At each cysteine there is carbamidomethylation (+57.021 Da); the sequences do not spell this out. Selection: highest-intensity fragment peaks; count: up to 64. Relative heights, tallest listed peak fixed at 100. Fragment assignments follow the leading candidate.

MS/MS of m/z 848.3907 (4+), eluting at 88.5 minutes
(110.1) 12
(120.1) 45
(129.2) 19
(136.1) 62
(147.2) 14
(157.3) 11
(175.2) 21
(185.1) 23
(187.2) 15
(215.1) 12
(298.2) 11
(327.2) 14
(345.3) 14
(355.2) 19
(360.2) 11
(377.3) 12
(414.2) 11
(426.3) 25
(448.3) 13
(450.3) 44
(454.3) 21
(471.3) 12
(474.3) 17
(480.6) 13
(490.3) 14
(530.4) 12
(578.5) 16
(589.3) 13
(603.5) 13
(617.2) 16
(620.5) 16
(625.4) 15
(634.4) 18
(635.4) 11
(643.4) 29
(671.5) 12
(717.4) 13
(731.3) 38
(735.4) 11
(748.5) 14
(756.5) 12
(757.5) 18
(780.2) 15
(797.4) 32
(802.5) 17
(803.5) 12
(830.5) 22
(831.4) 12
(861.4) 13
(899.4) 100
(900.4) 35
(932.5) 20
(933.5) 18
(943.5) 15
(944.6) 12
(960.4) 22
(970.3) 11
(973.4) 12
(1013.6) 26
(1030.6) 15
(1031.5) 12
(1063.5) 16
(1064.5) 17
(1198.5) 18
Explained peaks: 110.1 = imm. H | 136.1 = imm. Y | 175.2 = y1 | 345.3 = y3 | 355.2 = b3-NH3 | 450.3 = y9^2 | 471.3 = b4 | 474.3 = y4 | 603.5 = y5 | 634.4 = b5 | 731.3 = y7 | 797.4 = b6 | 802.5 = y8 | 899.4 = y9 | 900.4 = y9 iso1 | 932.5 = a7 | 943.5 = b7-NH3 | 960.4 = b7 | 1030.6 = y10 | 1031.5 = y10 iso1 | 1198.5 = y12
Putative peptide: QENVYYYITTLNENYHM[+15.9949]PAMPAGAEEGIR
Certainty: 95%
Modifications: oxidation on M17 | Elemental formula: C149H220N38O49S2 | Theoretical neutral mass: 3389.5333 Da | Explained intensity: 45% | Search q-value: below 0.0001 | Order taken from the database: Q1-V4, I8-M17, P18-A19, G23-A24, G27-I28

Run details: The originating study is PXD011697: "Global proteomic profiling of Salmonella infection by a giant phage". Organism: Salmonella phage SPN3US. Recorded for this sample: material: cells; medium: M9CA medium with glucose. Proteins were proteolysed with trypsin. Mass spectrometer used: Orbitrap Fusion Lumos. MS2 resolution: low (0.5 m/z tolerance).